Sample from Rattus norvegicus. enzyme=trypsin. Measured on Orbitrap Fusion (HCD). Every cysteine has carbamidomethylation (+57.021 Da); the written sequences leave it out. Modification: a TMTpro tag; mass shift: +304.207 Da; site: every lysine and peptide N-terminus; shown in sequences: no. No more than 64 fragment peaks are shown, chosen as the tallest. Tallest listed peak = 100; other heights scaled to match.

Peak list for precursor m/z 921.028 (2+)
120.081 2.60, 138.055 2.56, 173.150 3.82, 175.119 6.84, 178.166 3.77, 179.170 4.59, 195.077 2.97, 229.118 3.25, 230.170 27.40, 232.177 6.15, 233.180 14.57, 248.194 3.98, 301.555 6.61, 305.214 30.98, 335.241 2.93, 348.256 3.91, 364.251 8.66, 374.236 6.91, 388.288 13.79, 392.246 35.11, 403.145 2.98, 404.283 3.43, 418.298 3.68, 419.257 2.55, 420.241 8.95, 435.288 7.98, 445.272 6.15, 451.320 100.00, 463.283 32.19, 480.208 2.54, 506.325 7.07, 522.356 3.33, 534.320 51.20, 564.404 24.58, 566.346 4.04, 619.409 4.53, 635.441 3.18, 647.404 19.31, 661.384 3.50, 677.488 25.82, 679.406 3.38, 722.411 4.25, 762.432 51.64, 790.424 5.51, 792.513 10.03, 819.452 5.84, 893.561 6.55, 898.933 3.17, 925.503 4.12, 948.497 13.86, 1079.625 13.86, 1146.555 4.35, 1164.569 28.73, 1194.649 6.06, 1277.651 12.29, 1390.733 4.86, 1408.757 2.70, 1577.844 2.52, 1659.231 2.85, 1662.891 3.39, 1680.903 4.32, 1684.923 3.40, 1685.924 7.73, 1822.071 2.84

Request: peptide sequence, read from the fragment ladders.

The neutral mass of the precursor (m/z 921.028, 2+) is 1840.041 Da.

y ions read from the C-terminal end; the starting point is water plus a proton (19.018):
y1 451.320: +432.302 = K(+304.21)
y2 564.404: +113.084 = L/I
y3 677.488: +113.084 = L/I
y4 792.513: +115.025 = D
y5 893.561: +101.048 = T
y 1079.625: +186.064 = a gap that could be W, or A + D, or E + G
y 1194.649: +115.024 = D
End of the y ladder to MH+: 646.40 = a gap that could be R + W, after taking off the terminal +304.21

The b-ion series, read from the N-terminus, with a start of 1.007 (one proton):
b1 392.246: +391.239 = S with the terminal +304.21
b2 463.283: +71.037 = A
b3 534.320: +71.037 = A
b4 647.404: +113.084 = L/I
b5 762.432: +115.028 = D
b6 819.452: +57.020 = G
b7 948.497: +129.045 = E
b9 1164.569: +216.072 = a gap that could be D + T, or E + S
b10 1277.651: +113.082 = L/I
b11 1390.733: +113.082 = L/I
Remainder from the last b ion to MH+ minus water: 432.31 = K(+304.21)

The peptide assignment is SAALDGETDLLK, for which the calculated mass is 1840.044 Da. Caveat: nothing in these steps tells L from I.

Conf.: 99%
Fragment ions: int. LD 229.118, intact tag 305.214, a1+ 364.251, b1+ 392.246, int. DGET 403.145, a2+ 435.288, b2-H2O+ 445.272, y1+ 451.320, b2+ 463.283, a3+ 506.325, b3+ 534.320, y2+ 564.404, a4+ 619.409, b4+ 647.404, y3+ 677.488, b5+ 762.432, y4+ 792.513, b6+ 819.452, y5+ 893.561, b7+ 948.497, y7+ 1079.625, b9-H2O+ 1146.555, b9+ 1164.569, y8+ 1194.649, b10+ 1277.651, b11+ 1390.733